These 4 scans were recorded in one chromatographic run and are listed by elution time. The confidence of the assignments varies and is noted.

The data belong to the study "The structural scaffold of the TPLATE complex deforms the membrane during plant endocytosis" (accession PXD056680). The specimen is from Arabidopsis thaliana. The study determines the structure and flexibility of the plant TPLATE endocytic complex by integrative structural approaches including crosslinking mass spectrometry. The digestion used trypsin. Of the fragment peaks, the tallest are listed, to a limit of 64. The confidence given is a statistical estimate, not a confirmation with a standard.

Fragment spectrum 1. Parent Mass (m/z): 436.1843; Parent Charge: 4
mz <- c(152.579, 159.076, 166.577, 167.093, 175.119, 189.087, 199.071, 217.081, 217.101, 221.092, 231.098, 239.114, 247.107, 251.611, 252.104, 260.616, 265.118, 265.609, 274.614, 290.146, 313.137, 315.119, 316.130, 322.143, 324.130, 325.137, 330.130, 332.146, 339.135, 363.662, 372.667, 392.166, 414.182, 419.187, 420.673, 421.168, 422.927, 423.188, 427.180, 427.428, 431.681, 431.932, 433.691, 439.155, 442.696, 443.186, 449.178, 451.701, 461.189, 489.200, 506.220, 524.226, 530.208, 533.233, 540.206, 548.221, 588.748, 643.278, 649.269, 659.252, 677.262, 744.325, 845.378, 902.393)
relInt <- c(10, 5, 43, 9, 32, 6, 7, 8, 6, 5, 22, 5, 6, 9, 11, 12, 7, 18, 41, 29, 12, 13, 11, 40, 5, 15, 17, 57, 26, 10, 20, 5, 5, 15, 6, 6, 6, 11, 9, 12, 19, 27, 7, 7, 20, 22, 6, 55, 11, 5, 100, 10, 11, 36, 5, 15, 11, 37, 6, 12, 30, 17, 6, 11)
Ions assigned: 159.076 [GT internal] | 166.577 [b2^2+] | 175.119 [y1] | 189.087 [ES-CO internal] | 199.071 [ES-H2O internal] | 217.081 [ES internal] | 221.092 [YG internal] | 231.098 [b3^2+] | 239.114 [TH internal] | 265.609 [b4-H2O^2+] | 274.614 [b4^2+] | 290.146 [y2] | 313.137 [y5-H2O^2+] | 322.143 [y5^2+] | 324.130 [H(cam)E internal] | 330.130 [b5-H2O^2+] | 332.146 [b2] | 339.135 [b5^2+] | 363.662 [y6-H2O^2+] | 372.667 [y6^2+] | 414.182 [y7-H2O^2+] | 419.187 [y3] | 423.188 [y7^2+] | 431.681 [prec-H2O^4+] | 431.932 [prec-NH3^4+] | 442.696 [y8-H2O^2+] | 449.178 [b7^2+] | 451.701 [y8^2+] | 461.189 [b3] | 506.220 [y4] | 524.226 [y9-H2O^2+] | 530.208 [b4-H2O] | 533.233 [y9^2+] | 540.206 [H(cam)ESE internal] | 548.221 [b4] | 588.748 [y10-H2O^2+] | 643.278 [y5] | 649.269 [a5] | 659.252 [b5-H2O] | 677.262 [b5] | 744.325 [y6] | 845.378 [y7] | 902.393 [y8]
Peptide: HH(cam)ESEYGTTHSEDR (0.30); or H(cam)HESEYGTTHSEDR (0.30); or (cam)-HHESEYGTTHSEDR (0.15)

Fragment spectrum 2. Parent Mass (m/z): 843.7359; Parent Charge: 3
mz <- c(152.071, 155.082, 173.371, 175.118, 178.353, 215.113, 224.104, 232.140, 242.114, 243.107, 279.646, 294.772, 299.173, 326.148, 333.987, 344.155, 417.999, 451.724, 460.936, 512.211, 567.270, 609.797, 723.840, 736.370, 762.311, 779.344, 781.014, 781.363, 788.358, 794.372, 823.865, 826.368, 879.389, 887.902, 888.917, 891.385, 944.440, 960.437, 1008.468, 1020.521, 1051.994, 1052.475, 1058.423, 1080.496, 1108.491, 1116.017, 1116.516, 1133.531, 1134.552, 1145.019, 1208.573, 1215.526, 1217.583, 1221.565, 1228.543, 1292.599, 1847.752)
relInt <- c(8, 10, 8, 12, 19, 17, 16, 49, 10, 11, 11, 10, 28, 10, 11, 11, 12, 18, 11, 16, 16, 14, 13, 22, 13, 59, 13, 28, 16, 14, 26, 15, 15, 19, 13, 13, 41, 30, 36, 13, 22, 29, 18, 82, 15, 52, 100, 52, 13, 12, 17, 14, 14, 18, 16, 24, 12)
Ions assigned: 175.118 [y1] | 215.113 [y2-NH3] | 232.140 [y2] | 299.173 [b3] | 344.155 [QAGS internal] | 723.840 [y13^2+] | 779.344 [y14-H2O^2+] | 788.358 [y14^2+] | 823.865 [y15^2+] | 879.389 [y16-NH3^2+] | 887.902 [y16^2+] | 944.440 [y17^2+] | 1008.468 [y19^2+] | 1051.994 [y20^2+] | 1080.496 [y21^2+] | 1116.017 [y22^2+] | 1116.516 [y22^2+ isotope] | 1208.573 [y24^2+] | 1217.583 [y11]
Peptide: IGQAGSGALQAENDSSDQSIRPN(deam)GR (0.99)

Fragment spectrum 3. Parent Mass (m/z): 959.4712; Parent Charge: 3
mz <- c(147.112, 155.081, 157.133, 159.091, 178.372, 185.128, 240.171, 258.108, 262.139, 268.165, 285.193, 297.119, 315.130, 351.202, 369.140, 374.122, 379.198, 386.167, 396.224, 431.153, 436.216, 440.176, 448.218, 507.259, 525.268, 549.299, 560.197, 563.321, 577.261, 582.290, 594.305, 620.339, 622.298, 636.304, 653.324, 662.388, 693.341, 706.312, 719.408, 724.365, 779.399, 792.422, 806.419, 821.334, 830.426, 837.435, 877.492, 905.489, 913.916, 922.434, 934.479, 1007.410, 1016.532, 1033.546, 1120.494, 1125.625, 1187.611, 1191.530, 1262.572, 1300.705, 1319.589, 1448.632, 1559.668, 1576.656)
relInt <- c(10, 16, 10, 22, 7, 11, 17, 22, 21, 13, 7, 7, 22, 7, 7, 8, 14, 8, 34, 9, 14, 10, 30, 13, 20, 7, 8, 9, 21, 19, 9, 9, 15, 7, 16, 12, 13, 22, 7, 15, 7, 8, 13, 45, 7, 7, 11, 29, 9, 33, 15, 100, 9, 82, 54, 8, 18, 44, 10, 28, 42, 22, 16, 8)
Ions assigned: 147.112 [y1] | 155.081 [PG internal] | 157.133 [a2] | 159.091 [immonium W] | 185.128 [b2] | 258.108 [QE internal] | 262.139 [y2] | 268.165 [PGI internal] | 297.119 [QEG-H2O internal] | 315.130 [QEG internal] | 374.122 [DEE internal] | 379.198 [D(-h2o)LPA internal] | 386.167 [QEGA internal] | 396.224 [QPGI internal] | 431.153 [WDE internal] | 448.218 [y3] | 525.268 [PGIQE internal] | 560.197 [WDEE internal] | 577.261 [y4] | 582.290 [PGIQEG internal] | 662.388 [b7] | 719.408 [b8] | 821.334 [y6] | 877.492 [a9] | 905.489 [b9] | 913.916 [y16-NH3^2+] | 922.434 [y16^2+] | 1007.410 [y7] | 1033.546 [b10] | 1120.494 [y8] | 1187.611 [b12] | 1191.530 [y9] | 1262.572 [y10] | 1300.705 [b13] | 1319.589 [y11] | 1448.632 [y12] | 1559.668 [y13-NH3]
Peptide: ALVD(-h2o)LPAGWQPGIQEGAALWDEEWDK (0.80)

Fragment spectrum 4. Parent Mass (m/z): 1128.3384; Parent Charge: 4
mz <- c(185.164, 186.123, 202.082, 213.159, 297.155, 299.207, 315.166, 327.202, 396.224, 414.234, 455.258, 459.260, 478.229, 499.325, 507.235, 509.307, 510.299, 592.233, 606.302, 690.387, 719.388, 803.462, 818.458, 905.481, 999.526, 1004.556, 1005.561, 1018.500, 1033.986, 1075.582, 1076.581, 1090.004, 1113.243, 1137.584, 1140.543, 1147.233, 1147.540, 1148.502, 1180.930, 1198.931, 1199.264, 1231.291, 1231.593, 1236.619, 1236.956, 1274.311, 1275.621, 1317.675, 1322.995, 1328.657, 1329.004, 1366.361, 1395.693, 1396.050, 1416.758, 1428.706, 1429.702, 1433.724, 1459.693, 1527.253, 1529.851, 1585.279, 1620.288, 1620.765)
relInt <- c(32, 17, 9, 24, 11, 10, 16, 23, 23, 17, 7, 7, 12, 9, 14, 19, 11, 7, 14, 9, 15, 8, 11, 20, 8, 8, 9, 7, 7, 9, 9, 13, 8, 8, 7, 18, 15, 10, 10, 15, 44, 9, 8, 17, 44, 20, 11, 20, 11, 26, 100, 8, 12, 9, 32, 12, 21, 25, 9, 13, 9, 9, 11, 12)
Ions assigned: 185.164 [a2] | 202.082 [NS internal] | 213.159 [b2] | 297.155 [NSI-H2O internal] | 299.207 [a3] | 315.166 [NSI internal] | 327.202 [b3] | 396.224 [b4-H2O] | 414.234 [b4] | 455.258 [IVNQ internal] | 478.229 [NSIY internal] | 507.235 [y4] | 509.307 [b5-H2O] | 510.299 [b5-NH3] | 606.302 [y5] | 690.387 [b6] | 719.388 [y6] | 803.462 [b7] | 818.458 [y7] | 905.481 [y8] | 1004.556 [y9] | 1005.561 [y9 isotope] | 1075.582 [y10] | 1076.581 [y10 isotope] | 1198.931 [y32^3+] | 1199.264 [y32^3+ isotope] | 1236.619 [y33^3+] | 1236.956 [y33^3+ isotope] | 1274.311 [y34^3+] | 1317.675 [y12] | 1328.657 [y35^3+] | 1366.361 [y36^3+] | 1416.758 [y13] | 1429.702 [y25^2+] | 1529.851 [y14]
Peptide: LVNSIYILGVTVADH(cam)DNSINVFEC(cam)IHIVNQAVSVIVTAC(cam)R (0.20); or LVNSIYILGVTVADHDNSINVFEC(cam)IH(cam)IVNQAVSVIVTAC(cam)R (0.10)